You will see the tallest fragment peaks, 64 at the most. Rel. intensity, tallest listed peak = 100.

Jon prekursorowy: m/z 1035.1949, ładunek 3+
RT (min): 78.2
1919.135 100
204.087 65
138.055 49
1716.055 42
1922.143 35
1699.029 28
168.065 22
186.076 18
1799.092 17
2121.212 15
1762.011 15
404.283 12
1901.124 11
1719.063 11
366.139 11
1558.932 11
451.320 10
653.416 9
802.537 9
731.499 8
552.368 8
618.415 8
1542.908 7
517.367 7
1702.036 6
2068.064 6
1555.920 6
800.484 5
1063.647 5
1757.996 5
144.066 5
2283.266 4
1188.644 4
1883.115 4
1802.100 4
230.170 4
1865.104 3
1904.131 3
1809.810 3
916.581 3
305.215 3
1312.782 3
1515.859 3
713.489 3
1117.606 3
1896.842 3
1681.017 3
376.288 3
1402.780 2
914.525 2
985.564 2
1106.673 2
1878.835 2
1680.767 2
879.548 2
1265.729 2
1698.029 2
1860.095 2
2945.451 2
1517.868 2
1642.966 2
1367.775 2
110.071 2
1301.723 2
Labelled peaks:
y1 +K(tmtpro)	451.320
y2 +T	552.368
y3 +T	653.416
y4 +F	800.484
y5 +N	914.525
y6 +A	985.564
y9 +LTL	1312.782
b1 +(tmtpro)-V	404.283
b2 +L	517.367
b3 +T	618.415
b4 +L	731.499
b5 +A	802.537
b6 +N	916.581
b7 +F	1063.647
b4-H2O	713.489
a1	376.288
HexNAc fragment oxonium	138.055
HexNAc fragment oxonium	144.066
HexNAc-2H2O oxonium	168.065
HexNAc-H2O oxonium	186.076
HexNAc oxonium	204.087
HexHexNAc oxonium	366.139
Y0	1716.055
Y1	1919.135
cleaved tag	305.215
ID: (tmtpro)-VLTLANFTTK(tmtpro), glycosylated (about 1388 Da of glycan, composition uncertain)
Probability: 90%
Precursor neutral mass: 3102.563 Da

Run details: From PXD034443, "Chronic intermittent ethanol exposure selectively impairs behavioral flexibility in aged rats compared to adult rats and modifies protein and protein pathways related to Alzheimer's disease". Source species: Rattus norvegicus. Conditions of this sample: material: hippocampus; time: young adult (8 weeks old at start); tmt mix: ethanol gavage and water gavage rats; fraction: 19. Proteolysis: trypsin. The experiment used Q Exactive HF as its mass spectrometer.